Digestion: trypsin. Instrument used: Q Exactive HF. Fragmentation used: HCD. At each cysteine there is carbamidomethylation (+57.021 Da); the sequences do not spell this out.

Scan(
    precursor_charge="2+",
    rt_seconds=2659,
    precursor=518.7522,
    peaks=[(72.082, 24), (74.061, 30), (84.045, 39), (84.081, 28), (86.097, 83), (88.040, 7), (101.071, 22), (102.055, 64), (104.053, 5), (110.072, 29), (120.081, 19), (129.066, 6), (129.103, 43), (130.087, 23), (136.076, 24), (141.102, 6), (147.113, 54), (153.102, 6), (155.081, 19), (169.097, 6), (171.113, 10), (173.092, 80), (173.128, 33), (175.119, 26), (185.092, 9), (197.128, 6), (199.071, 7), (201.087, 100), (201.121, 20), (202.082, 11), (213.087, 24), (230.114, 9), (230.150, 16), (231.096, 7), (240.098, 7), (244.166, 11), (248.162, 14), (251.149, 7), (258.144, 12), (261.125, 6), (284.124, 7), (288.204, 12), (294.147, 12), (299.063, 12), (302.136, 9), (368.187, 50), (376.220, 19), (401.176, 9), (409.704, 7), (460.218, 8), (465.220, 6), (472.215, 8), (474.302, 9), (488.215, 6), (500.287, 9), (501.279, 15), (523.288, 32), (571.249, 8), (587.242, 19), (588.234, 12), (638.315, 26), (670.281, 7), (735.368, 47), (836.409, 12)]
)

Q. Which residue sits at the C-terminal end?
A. Lysine, written K.

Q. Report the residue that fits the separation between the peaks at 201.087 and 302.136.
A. The spacing comes out at 101.049. That corresponds to threonine (T), residue mass 101.048.

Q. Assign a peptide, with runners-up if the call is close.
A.
* AETPDFGATK	confident

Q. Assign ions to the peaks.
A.
147.113  y1+
248.162  y2+
376.220  y4+
523.288  y5+
638.315  y6+
735.368  y7+
368.187  y7++
836.409  y8+
201.087  b2+
302.136  b3+
129.103  y1-H2O+
130.087  y1-NH3+
230.150  y2-H2O+
409.704  y8-H2O++
284.124  b3-H2O+
173.092  a2+
230.114  int GAT
488.215  int PDFGA
74.061  immonium T
84.045  immonium E-H2O
84.081  immonium K-NH3
88.040  immonium D
102.055  immonium E
120.081  immonium F

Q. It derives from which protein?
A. CCAAT/enhancer-binding protein homolog 1 (cebp-1, Q18909, Caenorhabditis elegans), residues 153 to 162.

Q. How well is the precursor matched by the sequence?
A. The calculated m/z comes out at 518.7509, for an error of +2.5 ppm.